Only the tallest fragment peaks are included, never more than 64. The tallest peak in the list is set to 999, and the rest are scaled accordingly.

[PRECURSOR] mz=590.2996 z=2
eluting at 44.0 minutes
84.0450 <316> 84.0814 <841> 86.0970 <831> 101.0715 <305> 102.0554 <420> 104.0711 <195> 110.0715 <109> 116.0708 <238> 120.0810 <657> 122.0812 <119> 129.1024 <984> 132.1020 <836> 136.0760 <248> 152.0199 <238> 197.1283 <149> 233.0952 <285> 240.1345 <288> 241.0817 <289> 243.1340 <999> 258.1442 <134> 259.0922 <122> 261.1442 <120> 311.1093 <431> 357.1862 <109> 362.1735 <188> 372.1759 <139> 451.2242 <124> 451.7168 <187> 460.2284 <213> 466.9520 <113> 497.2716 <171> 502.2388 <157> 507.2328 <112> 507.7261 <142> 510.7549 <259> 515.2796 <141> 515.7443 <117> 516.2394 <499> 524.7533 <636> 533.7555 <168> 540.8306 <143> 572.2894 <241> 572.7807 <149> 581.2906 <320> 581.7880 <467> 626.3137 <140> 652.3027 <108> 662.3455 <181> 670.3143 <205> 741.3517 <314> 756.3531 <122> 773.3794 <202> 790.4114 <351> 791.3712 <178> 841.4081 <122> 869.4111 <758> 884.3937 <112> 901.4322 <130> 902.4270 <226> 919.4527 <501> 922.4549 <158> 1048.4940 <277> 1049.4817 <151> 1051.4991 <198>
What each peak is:
  132.1020 y1 +L
  261.1442 y2 +E
  922.4549 y7
  1051.4991 y8 +E
  258.1442 b2 +KE
  515.2796 b4 +KE
  662.3455 b5 +F
  790.4114 b6 +Q
  919.4527 b7 +E
  460.2284 b7++
  1048.4940 b8 +E
  524.7533 b8++
  243.1340 y2-H2O
  372.1759 y3-H2O
  240.1345 b2-H2O
  497.2716 b4-H2O
  773.3794 b6-NH3
  901.4322 b7-H2O
  902.4270 b7-NH3
  451.2242 b7-H2O++
  451.7168 b7-NH3++
  515.7443 b8-H2O++
  516.2394 b8-NH3++
  581.2906 parent-H2O++
  581.7880 parent-NH3++
  241.0817 int(EE-H2O)
  259.0922 int(EE)
  84.0450 imm(E-H2O)
  84.0814 imm(K-NH3)
  86.0970 imm(L/I)
  101.0715 imm(Q)
  102.0554 imm(E)
  120.0810 imm(F)
First choice: KEKEFQEEL (prob. 0.99)
Modified residues: none; Molecular formula: C52H82N12O19; Precursor mass error: +2.3 ppm; Cleavages seen: 7 of 8; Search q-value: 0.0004; Protein's organism: Homo sapiens; Neutral mass: 1178.585 Da

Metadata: Derived from Homo sapiens. Conditions of this sample: strain: HMy2.C1R transfected with HLA-B*40:02; material: B lymphoblastoid cells; extract: HLA class I-bound peptides (W6/32 immunoaffinity, acid elution). Digestion protocol: none (no protease). The mass spectrometer used was Q Exactive, with HCD as the fragmentation method.